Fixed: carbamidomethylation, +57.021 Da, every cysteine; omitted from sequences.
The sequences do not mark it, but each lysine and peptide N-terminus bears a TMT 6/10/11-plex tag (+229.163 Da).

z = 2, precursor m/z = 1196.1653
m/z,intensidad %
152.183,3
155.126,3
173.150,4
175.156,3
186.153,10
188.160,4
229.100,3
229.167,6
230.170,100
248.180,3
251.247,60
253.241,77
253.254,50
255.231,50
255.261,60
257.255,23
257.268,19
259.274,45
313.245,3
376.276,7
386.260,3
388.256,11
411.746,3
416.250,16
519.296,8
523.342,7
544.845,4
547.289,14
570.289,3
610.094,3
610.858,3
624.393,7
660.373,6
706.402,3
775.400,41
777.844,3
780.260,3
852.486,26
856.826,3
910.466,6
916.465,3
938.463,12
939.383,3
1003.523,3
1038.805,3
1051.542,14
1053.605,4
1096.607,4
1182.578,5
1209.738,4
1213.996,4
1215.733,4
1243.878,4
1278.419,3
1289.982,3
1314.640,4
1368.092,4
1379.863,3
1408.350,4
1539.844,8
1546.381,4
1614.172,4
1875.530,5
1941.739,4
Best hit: WMLDYLMKPMTFK 0.99
Precursor mass error: -0.5 ppm | Bonds covered: 11 of 12 | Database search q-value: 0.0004 | Protein match: Vitellogenin (MGAL_10B083961, A0A8B6F3S5) | Species: Mytilus galloprovincialis | Residues whose order the peaks leave open: P9-M10
Ion assignments: 376.276 = y1, 523.342 = y2, 624.393 = y3, 852.486 = y5, 1209.738 = y6, 416.250 = b1, 547.289 = b2, 660.373 = b3, 775.400 = b4, 938.463 = b5, 1051.542 = b6, 1182.578 = b7, 1539.844 = b8, 388.256 = a1, 519.296 = a2, 910.466 = a5, 230.170 = intact tag

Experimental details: Source organism: Mytilus galloprovincialis. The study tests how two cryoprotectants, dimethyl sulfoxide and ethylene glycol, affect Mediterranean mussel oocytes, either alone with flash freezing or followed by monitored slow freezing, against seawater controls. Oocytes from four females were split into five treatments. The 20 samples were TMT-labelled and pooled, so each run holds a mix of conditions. Sample details: material: oocytes; multiplexed conditions: seawater control, DMSO 1.5 M, ethylene glycol 1.5 M, each cryoprotectant with flash freezing or monitored slow freezing; fraction: 8. Digested with trypsin. Source instrument: LTQ Orbitrap Elite.